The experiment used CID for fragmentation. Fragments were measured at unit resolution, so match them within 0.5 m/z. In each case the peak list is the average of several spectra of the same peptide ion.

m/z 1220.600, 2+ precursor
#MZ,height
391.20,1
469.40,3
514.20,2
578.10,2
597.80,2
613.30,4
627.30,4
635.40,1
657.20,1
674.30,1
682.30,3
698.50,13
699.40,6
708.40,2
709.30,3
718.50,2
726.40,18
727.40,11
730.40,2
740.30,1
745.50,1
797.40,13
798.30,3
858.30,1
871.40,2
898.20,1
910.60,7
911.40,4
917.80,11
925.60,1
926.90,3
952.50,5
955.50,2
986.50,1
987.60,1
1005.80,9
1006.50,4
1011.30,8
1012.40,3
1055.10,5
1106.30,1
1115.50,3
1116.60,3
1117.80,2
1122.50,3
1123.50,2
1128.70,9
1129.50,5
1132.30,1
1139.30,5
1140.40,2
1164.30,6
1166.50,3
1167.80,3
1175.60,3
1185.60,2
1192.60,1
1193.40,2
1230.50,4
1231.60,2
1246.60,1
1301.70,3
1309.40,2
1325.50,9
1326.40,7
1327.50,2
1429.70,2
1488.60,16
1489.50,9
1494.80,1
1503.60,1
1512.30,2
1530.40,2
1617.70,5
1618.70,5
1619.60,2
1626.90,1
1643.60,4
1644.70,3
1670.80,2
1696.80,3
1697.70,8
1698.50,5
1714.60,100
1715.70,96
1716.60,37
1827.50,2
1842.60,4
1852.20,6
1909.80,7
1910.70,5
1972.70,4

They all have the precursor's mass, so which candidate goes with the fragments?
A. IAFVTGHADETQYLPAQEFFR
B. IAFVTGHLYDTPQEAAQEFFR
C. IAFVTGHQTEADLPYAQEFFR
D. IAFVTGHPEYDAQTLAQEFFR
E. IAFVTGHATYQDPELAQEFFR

D. The b and y ion matches total 16 for A, 16 for B, 18 for C, 27 for D and 18 for E.

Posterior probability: 0.99
Fragment ions: {"y14": 1714.60, "y14+i": 1715.70, "y5 or b7": 726.40, "y12": 1488.60, "a7": 698.50, "y6": 797.40, "y15-H2O(2+) or y15-NH3(2+)": 917.80, "y12+i": 1489.50, "y17(2+)": 1005.80, "y11": 1325.50, "y19(2+)": 1128.70, "y8": 1011.30, "b16-NH3 or y14-NH3": 1697.70, "y7": 910.60, "y11+i": 1326.40, "y9": 1139.30, "y18(2+)": 1055.10, "b9": 952.50, "y13+i": 1618.70, "y13": 1617.70, "b17": 1842.60, "b15": 1643.60, "y7+i": 911.40, "b11": 1230.50, "b12": 1301.70, "y3": 469.40, "b10": 1115.50, "y6+i": 798.30, "b15+i": 1644.70, "y9-NH3": 1122.50, "y8+i": 1012.40, "b13": 1429.70, "y9+i": 1140.40, "y9-NH3+i": 1123.50, "b11+i": 1231.60}